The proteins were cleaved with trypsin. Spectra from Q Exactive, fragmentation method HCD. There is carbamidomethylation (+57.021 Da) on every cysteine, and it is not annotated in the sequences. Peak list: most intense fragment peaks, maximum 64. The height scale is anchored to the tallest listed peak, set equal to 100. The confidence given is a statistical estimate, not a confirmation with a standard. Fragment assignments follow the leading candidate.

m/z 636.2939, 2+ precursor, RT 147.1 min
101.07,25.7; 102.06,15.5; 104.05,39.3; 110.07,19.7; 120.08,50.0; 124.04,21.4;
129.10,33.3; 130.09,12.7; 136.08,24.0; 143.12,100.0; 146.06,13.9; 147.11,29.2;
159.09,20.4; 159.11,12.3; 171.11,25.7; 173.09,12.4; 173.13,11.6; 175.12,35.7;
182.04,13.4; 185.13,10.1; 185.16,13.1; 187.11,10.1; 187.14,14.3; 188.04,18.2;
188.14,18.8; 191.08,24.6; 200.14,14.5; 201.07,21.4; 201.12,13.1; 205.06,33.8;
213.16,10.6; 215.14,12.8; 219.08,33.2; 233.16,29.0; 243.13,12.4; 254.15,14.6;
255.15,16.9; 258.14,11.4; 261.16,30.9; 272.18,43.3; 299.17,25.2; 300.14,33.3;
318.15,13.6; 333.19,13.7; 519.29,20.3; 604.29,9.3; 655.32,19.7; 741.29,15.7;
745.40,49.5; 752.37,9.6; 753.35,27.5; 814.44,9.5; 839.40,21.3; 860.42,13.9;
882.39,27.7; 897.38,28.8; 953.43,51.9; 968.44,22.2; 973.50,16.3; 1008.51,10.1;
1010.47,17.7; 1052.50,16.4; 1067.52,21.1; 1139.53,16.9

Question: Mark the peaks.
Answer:
102.06: E immonium
104.05: M immonium
120.08: F immonium
175.12: y1
205.06: b2
752.37: y6
839.40: y7
968.44: y8
1067.52: y9

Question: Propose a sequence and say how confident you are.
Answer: GM[Oxidation]VESAMEFVR [0.90]

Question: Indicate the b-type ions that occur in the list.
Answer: b2.

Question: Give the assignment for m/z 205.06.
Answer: You are looking at b2 at m/z 205.06, which corresponds to the first 2 residues (GM), charge 1+.

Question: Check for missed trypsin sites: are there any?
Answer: None present.